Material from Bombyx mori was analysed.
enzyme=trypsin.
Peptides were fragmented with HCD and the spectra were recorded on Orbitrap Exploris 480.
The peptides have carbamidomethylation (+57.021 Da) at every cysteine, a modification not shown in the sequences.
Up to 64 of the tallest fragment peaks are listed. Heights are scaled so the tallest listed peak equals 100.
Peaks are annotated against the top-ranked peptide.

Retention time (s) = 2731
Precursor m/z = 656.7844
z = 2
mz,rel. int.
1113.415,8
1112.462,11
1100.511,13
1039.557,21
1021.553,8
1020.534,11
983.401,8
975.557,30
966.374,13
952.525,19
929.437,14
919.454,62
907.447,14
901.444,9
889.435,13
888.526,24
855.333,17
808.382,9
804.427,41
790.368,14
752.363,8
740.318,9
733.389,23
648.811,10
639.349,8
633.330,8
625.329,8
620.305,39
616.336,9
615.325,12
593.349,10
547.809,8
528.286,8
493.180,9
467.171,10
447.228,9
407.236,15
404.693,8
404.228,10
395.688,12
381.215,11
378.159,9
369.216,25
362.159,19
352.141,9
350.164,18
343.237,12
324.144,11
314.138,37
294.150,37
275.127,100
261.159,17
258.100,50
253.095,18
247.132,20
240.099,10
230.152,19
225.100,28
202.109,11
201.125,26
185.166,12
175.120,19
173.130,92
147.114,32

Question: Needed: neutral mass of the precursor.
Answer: Result 1311.554 Da; calc: (m/z − 1.00728) × 2.

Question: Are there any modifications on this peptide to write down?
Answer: None to report.

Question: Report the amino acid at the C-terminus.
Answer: Lysine [K].

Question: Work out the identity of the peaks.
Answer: {"147.114": "y1+ +K", "381.215": "y3+ +SF", "740.318": "y6+ +DED", "983.401": "y8+ +QD", "201.125": "b2+ +SL", "966.374": "y8-NH3+", "173.130": "a2+"}

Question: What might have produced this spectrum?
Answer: SLEQDDEDSFK (very high, 99%)
Further peaks fit a co-eluting peptide: HHSPVYSVIM[Oxidation]K, 2+, precursor 657.34. Ions: b2+ 275.127, y2+ 294.150, b3+ 362.159, y3+ 407.236, b7+ 808.382, b8+ 907.447, y8+ 952.525, b9+ 1020.534, y9+ 1039.557